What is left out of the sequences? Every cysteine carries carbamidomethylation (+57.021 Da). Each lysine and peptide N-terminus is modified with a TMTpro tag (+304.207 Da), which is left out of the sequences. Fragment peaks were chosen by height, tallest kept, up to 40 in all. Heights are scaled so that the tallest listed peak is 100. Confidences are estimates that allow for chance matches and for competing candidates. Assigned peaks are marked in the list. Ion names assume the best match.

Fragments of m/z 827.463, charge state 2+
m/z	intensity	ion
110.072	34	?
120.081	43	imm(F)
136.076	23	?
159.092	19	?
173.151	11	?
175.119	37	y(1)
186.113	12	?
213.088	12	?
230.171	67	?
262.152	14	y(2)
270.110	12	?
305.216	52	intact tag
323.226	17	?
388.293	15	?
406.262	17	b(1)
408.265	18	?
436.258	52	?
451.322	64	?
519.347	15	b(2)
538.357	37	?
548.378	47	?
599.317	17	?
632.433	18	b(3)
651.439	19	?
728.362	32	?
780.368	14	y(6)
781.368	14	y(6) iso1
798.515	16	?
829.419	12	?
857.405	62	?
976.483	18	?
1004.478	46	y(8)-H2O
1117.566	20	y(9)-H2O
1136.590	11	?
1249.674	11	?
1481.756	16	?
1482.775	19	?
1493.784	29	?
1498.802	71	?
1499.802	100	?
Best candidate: TLLLEFQNESR (confident, 99%)
Elemental formula: C67[13C]7H121N17[15N]2O23 | Explained intensity: 25% | From protein: Tyrosine-protein phosphatase non-receptor type 12 (Ptpn12, P35831)

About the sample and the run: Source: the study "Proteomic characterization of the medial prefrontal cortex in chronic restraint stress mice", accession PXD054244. Species of origin: Mus musculus. Conditions of this sample: material: medial prefrontal cortex. Proteins were digested with trypsin. Instrument used: Orbitrap Fusion Lumos.